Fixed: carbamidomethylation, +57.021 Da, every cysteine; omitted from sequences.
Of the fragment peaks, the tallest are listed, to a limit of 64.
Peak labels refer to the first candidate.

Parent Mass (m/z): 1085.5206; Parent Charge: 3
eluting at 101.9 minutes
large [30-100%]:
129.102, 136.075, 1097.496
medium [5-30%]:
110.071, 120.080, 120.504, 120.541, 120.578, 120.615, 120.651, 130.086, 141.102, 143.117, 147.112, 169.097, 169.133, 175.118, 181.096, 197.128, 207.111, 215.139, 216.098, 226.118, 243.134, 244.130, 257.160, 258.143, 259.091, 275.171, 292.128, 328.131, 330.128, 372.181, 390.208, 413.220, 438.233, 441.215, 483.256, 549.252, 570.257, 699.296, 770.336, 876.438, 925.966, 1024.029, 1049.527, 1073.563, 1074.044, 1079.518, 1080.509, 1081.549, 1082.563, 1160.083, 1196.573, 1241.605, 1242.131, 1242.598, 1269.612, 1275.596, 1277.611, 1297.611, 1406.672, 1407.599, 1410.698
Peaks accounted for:
110.071 → imm H
120.080 → imm F
129.102 → y1-H2O
130.086 → y1-NH3
136.075 → imm Y
147.112 → y1
257.160 → y2-H2O
258.143 → y2-NH3
275.171 → y2
292.128 → int AYG
330.128 → int EEA
438.233 → y3
1079.518 → parent-H2O³⁺
1160.083 → y19²⁺
1241.605 → y20²⁺
1275.596 → y10
Match: CGLIEEAYGLDKIEFLQSHENQEIYQK (toss-up, 60%); else something unlisted (toss-up, 40%)
Observed mass: 3253.540 Da

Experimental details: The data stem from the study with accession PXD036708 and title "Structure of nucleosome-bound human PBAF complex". The sample was sourced from Homo sapiens. Recorded for this sample: strain: Expi293F; material: purified recombinant PBAF complex bound to acetylated nucleosome; treatment: DSS cross-linking with ADP-BeF3. Protease: trypsin. Spectra from Q Exactive, fragmentation method HCD.